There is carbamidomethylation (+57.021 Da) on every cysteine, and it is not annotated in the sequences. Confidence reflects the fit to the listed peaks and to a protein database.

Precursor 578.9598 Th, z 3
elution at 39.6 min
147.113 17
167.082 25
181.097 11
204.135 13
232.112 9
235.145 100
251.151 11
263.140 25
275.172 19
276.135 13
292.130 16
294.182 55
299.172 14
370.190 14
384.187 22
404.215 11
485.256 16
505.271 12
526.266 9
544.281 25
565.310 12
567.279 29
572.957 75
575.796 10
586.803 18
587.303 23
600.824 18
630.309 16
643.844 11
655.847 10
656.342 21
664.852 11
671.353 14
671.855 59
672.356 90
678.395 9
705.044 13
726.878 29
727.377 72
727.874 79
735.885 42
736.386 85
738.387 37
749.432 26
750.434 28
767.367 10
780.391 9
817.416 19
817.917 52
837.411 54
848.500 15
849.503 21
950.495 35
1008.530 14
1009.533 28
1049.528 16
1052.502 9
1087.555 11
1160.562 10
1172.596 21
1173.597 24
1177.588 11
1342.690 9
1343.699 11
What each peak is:
147.11	y1
204.14	y2
232.11	a2
275.17	y3
384.19	b6-H2O++
404.22	y4
526.27	b9-H2O++
544.28	y10++
567.28	y5
572.96	precursor-H2O+++
575.80	b10-H2O++
600.82	y11++
630.31	b5-H2O
655.85	y12-H2O++
656.34	y12-NH3++
664.85	y12++
738.39	y13++
767.37	b6-H2O
780.39	y7
837.41	y8
950.50	y9
1052.50	b9-NH3
1087.56	y10
ID: QMFQLHIGNVYEAGK
Match probability: 0.99
Runners-up: none
Modifications: none
Elemental formula: C78H119N21O22S
Intensity explained: 29%
Bond coverage: 12 of 14
Protein's organism: Homo sapiens
Order not shown by the fragments: Q1-M2, N9-V10
Further peaks fit a co-eluting peptide: VYQGLYCVAIRDFK/3 at m/z 577.97, with b2 263.14, y2 294.18, y4 565.31, y5 678.40, y6 749.43, y7 848.50, y8 1008.53

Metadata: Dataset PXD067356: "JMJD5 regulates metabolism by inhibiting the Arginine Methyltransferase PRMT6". The study's record names Homo sapiens and Mus musculus. Recorded for this sample: genotype: JMJD5 catalytically dead mutant. Peptides were produced with trypsin as the protease. The peptide ions were fragmented by HCD; the mass spectrometer was Orbitrap Fusion Lumos.